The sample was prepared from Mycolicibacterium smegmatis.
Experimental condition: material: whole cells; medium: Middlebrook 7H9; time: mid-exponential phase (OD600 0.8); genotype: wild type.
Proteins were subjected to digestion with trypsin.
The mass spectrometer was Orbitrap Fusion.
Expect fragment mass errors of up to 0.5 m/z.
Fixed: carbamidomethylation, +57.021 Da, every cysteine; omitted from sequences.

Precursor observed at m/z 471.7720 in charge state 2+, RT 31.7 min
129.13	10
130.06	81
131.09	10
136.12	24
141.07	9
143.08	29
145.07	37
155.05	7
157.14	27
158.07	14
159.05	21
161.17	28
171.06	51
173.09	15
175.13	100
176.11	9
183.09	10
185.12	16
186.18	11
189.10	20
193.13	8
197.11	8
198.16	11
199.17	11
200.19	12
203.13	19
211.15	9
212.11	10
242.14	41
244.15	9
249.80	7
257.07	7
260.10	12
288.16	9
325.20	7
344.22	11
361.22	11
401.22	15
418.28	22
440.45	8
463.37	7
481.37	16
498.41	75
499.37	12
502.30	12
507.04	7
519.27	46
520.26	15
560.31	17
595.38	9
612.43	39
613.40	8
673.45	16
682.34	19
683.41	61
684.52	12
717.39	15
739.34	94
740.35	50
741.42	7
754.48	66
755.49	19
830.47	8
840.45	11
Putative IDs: {"STAANPLIR": "confident"}
Modified residues: none
Chemical formula: C40H71N13O13
Monoisotopic mass: 941.5294 Da
Precursor neutral mass: 941.529 Da
Residues the ladder does not order: S1-T2
Peaks accounted for: 175.13 (y1), 498.41 (y4), 754.48 (y7), 683.41 (y6), 171.06 (b2-H2O), 242.14 (b3-H2O), 612.43 (y5), 161.17 (a2), 157.14 (y1-H2O), 189.10 (b2), 755.49 (y7 iso1), 481.37 (y4-NH3), 401.22 (y3), 684.52 (y6 iso1), 260.10 (b3), 499.37 (y4 iso1), 288.16 (y2), 595.38 (y5-NH3), 613.40 (y5 iso1), 249.80 (y4²⁺)